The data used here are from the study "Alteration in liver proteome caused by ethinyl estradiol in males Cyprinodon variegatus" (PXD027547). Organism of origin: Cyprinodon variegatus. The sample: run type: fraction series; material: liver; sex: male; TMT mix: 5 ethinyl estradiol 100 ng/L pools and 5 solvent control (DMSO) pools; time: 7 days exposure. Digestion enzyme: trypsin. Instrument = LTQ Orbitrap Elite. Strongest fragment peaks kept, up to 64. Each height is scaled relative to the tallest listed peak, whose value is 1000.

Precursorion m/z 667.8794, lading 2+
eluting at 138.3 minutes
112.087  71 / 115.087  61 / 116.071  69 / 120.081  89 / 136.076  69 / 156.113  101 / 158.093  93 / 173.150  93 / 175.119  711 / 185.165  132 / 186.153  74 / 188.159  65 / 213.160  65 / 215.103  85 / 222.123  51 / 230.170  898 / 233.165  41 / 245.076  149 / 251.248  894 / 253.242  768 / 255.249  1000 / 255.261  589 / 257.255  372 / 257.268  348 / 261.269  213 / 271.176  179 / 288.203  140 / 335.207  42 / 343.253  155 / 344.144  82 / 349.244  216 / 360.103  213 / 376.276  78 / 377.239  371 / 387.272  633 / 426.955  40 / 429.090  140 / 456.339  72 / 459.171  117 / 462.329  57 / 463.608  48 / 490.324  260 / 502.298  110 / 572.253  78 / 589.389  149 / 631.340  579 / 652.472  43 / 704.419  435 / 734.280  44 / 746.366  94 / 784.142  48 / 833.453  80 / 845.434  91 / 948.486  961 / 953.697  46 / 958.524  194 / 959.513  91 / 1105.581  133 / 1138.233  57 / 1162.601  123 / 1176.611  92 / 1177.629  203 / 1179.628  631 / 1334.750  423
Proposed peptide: [TMT6plex]-FLVDEDVLR 99%
Elemental formula: C58[13C]4H100N13[15N]O18; Theoretical neutral mass: 1333.7445 Da; Precursor mass error: -0.2 ppm; Explained intensity: 49%; Cleavages seen: 8 of 8; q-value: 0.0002
Labelled peaks: 112.087: imm R-17; 120.081: imm F; 158.093: y1-17; 175.119: y1; 230.170: tag ion; 271.176: y2-17; 288.203: y2; 344.144: internal VDE; 349.244: a1; 360.103: internal DED; 377.239: b1; 387.272: y3; 459.171: internal VDED; 462.329: a2; 490.324: b2; 502.298: y4; 589.389: b3; 631.340: y5; 704.419: b4; 746.366: y6; 833.453: b5; 845.434: y7; 948.486: b6; 958.524: y8; 1334.750: parent